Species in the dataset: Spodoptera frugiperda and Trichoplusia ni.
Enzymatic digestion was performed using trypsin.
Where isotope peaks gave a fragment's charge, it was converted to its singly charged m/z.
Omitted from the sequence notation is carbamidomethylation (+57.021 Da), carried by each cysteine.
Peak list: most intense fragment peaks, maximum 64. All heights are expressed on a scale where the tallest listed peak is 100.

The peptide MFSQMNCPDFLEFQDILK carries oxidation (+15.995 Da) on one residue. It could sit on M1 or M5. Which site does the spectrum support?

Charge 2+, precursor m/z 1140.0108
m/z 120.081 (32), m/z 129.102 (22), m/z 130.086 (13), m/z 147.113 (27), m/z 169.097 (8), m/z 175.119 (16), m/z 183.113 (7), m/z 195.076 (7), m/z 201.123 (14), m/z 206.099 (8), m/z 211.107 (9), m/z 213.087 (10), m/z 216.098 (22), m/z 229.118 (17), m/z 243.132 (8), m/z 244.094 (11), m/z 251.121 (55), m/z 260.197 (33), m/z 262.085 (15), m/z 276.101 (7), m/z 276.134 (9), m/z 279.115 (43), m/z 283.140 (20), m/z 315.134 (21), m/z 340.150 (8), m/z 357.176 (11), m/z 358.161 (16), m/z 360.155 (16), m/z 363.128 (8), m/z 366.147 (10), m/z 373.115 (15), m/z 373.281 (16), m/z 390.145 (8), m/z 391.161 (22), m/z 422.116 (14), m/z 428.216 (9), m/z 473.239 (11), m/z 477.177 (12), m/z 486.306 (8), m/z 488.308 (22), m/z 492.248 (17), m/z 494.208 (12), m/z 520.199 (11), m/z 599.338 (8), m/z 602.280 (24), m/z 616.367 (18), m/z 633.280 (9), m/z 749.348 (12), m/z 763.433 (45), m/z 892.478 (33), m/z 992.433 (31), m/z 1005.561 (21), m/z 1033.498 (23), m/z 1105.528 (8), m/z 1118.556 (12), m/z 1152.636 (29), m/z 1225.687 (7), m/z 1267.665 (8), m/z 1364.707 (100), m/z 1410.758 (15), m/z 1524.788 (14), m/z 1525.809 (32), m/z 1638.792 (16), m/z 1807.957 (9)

Localized to M5: MFSQM[Oxidation]NCPDFLEFQDILK. Ion(s) b(2) at 279.115, b(3) at 366.147 and b(4) at 494.208: match for M5, no match for M1.

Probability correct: 99%
Marked peaks: 120.081 imm F, 129.102 y(1)-H2O, 130.086 y(1)-NH3, 147.113 y(1), 201.123 int(DI-CO), 213.087 int(PD), 216.098 int(SQ), 229.118 int(DI), 243.132 int(LE), 244.094 int(QD), 251.121 a(2), 260.197 y(2), 262.085 int(M[Oxidation]N), 276.101 int(QM[Oxidation]), 276.134 int(FQ), 279.115 b(2), 357.176 int(QDI), 360.155 int(PDF), 366.147 b(3), 373.115 int(CPD), 373.281 y(3), 390.145 int(QM[Oxidation]N), 391.161 int(FQD), 422.116 int(M[Oxidation]NC), 473.239 int(PDFL), 477.177 b(4)-NH3, 488.308 y(4), 494.208 b(4), 599.338 y(5)-NH3, 602.280 int(PDFLE), 616.367 y(5), 749.348 int(PDFLEF), 763.433 y(6), 892.478 y(7), 1005.561 y(8), 1152.636 y(9), 1267.665 y(10), 1364.707 y(11), 1638.792 y(13)